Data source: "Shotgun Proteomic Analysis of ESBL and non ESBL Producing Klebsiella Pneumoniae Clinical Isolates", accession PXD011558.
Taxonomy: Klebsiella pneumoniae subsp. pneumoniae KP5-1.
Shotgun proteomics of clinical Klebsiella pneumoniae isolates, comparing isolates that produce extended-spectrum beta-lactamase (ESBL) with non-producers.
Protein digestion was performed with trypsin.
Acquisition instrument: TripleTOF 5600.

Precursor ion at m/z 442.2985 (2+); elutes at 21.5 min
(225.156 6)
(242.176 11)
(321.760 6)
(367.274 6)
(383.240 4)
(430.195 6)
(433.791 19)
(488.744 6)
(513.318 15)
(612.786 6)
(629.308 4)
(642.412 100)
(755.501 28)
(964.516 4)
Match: KLPLAITK
P(correct): 90%
Calculated mass: 882.5902 Da; Error: -8.8 ppm; Intensity explained: 70%; Bond coverage: 2 of 7; Observed mass: 882.582 Da; Stretches of unproven order: P3-K8
Peak annotations:
b2-NH3	225.156
p-NH3(2+)	433.791
y6	642.412
y7	755.501